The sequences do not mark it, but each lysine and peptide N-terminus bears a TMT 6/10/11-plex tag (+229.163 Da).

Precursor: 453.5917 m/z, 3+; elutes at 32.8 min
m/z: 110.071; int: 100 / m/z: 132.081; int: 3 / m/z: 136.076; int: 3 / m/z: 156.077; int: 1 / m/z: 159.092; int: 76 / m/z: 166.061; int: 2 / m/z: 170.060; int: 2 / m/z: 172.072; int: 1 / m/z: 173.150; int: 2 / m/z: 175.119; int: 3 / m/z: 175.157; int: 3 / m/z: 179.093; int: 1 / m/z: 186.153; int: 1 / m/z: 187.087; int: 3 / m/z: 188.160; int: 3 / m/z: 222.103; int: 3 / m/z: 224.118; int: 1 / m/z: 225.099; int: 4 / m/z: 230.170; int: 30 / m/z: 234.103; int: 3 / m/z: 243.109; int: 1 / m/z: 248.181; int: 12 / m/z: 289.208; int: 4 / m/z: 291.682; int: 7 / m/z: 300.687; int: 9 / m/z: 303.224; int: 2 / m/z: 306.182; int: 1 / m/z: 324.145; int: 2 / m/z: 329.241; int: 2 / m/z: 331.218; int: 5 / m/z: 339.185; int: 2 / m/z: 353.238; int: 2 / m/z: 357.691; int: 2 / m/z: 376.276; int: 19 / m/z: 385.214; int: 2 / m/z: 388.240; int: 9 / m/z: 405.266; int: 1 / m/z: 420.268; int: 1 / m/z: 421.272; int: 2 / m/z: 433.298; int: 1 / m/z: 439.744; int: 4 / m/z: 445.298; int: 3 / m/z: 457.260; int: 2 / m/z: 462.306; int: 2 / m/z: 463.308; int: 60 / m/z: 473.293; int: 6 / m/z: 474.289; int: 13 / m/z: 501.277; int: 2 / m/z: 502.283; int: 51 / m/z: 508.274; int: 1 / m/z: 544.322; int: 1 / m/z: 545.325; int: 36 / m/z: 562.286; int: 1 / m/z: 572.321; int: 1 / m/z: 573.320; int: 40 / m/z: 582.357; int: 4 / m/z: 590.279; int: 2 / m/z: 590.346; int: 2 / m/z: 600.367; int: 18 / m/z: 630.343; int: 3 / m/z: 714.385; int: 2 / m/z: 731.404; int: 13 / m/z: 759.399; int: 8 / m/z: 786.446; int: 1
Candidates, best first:
#1 TGNAWHSK, high, 99%
Modifications: only the fixed ones; Calculated monoisotopic mass: 1357.7508 Da; Intensity explained: 85%; Source protein: Poly [ADP-ribose] polymerase 1 (PARP1, P09874); Location: 622-629; Species: Homo sapiens; Neutral mass: 1357.753 Da
Peaks accounted for: {"376.276": "y1+", "463.308": "y2+", "600.367": "y3+", "300.687": "y3++", "786.446": "y4+", "331.218": "b1+", "388.240": "b2+", "502.283": "b3+", "573.320": "b4+", "759.399": "b5+", "445.298": "y2-H2O+", "582.357": "y3-H2O+", "291.682": "y3-H2O++", "385.214": "y4-NH3++", "303.224": "a1+", "474.289": "a3+", "545.325": "a4+", "731.404": "a5+", "172.072": "int GN", "225.099": "int HS", "243.109": "int GNA", "324.145": "int WH", "110.071": "Imm-H", "159.092": "Imm-W", "230.170": "cleaved tag"}

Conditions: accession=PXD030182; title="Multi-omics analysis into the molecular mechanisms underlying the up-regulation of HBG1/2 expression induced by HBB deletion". In terms of species, the sample is from Homo sapiens. Recorded for this sample: strain: HUDEP2; material: cells; mixed conditions: wild type and HBB knockout. For digestion, trypsin was used. Peptides were fragmented with HCD and the spectra were recorded on LTQ Orbitrap.